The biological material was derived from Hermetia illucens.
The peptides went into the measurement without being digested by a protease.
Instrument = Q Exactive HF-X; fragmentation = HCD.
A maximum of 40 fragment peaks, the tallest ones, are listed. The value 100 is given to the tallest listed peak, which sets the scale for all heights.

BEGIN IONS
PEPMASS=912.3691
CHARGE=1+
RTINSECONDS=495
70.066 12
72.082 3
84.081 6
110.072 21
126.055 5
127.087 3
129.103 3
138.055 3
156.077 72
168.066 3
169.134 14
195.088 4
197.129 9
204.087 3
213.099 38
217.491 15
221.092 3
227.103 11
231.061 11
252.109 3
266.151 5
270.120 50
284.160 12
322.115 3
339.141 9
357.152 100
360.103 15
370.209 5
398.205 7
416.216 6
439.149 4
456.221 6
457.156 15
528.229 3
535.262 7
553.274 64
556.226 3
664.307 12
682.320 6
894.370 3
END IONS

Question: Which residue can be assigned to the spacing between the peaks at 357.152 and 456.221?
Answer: Taking the difference yields 99.069, in agreement with valine (V), residue mass 99.068.

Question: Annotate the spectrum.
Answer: y4 at 357.15; y1 at 156.08; y6 at 553.27; y3 at 270.12; y2 at 213.10; immonium H at 110.07; b3 at 360.10; b4 at 457.16; internal PV-CO at 169.13; immonium P at 70.07; y7-H2O at 664.31; internal PVS at 284.16; internal EP at 227.10; b2 at 231.06; y4-H2O at 339.14; internal PV at 197.13; internal PVSGG at 398.21; y6-H2O at 535.26; y5 at 456.22; y7 at 682.32; internal PVS-H2O at 266.15; b4-H2O at 439.15; y2-H2O at 195.09; immonium V at 72.08; y3-H2O at 252.11; a5 at 528.23; b5 at 556.23

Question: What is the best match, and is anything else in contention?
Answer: {"DDEPVSGGH": "very strong, 99%"}

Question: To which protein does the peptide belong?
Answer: Uncharacterized protein (HERILL_LOCUS12053, A0A7R8UZL1), residues 106 to 114.